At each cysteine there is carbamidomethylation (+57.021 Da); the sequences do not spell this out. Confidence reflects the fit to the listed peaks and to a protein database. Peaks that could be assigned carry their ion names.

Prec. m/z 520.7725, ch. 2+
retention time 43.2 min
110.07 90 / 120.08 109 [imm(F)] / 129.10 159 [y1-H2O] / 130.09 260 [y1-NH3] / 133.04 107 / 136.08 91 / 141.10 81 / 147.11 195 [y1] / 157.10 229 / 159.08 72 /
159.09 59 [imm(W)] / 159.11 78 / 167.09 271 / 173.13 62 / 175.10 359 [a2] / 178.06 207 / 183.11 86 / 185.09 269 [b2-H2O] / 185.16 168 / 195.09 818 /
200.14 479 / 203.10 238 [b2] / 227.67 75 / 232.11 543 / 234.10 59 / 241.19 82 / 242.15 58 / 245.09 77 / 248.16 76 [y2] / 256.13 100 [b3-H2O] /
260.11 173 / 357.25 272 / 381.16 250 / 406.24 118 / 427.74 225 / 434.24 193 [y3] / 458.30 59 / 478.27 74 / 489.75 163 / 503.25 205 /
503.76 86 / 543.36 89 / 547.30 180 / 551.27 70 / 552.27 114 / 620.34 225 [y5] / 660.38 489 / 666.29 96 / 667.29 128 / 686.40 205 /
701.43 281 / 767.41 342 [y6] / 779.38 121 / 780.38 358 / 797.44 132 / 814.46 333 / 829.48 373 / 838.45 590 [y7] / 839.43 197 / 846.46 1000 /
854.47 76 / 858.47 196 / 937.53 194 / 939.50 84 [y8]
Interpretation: TTAFSVWTK, confident
PTMs: none | Chemical formula: C49H73N11O14 | Protein match: Endosome/lysosome-associated apoptosis and autophagy regulator 1 (ELAPOR1, Q6UXG2) | Location: 246-254 | Species: Homo sapiens | Neutral mass: 1039.530 Da | Residues the ladder does not order: S5-V6

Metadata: This one is from Homo sapiens. Recorded for this sample: material: colon biopsy tissue; clinical group: severe ulcerative colitis; treatment: none (no infliximab history). The digest was prepared with trypsin. The fragmentation method was HCD, and the measurements were made on Orbitrap Exploris 480.